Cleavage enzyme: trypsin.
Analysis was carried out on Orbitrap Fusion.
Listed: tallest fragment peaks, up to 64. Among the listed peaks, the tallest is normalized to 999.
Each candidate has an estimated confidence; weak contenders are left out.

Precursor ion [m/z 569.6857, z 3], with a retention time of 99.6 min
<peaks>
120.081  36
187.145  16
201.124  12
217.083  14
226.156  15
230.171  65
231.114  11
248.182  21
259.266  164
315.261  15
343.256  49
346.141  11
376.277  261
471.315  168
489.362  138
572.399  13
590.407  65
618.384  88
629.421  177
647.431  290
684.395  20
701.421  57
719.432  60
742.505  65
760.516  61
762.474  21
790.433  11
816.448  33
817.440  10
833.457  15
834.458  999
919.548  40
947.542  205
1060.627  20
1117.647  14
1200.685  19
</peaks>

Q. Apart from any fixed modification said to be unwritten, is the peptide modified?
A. Yes. Reportable: a TMT 6/10/11-plex tag on the N-terminus and a TMT 6/10/11-plex tag on K11.

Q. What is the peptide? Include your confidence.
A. [+229.1629]-LQFTDILGTIK[+229.1629] (0.99)

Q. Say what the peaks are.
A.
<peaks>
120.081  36 Imm-F
187.145  16 none
201.124  12 none
217.083  14 int. TD
226.156  15 none
230.171  65 intact tag
231.114  11 none
248.182  21 none
259.266  164 none
315.261  15 a1+
343.256  49 b1+
346.141  11 none
376.277  261 y1+
471.315  168 b2+
489.362  138 y2+
572.399  13 y3-H2O+
590.407  65 y3+
618.384  88 b3+
629.421  177 y4-H2O+
647.431  290 y4+
684.395  20 none
701.421  57 b4-H2O+
719.432  60 b4+
742.505  65 y5-H2O+
760.516  61 y5+
762.474  21 none
790.433  11 none
816.448  33 b5-H2O+
817.440  10 b5-NH3+
833.457  15 none
834.458  999 b5+
919.548  40 a6+
947.542  205 b6+
1060.627  20 b7+
1117.647  14 b8+
1200.685  19 b9-H2O+
</peaks>

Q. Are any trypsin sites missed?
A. No missed cleavages.

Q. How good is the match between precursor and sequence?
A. The calculated m/z is 569.6867, so the error is -1.8 ppm.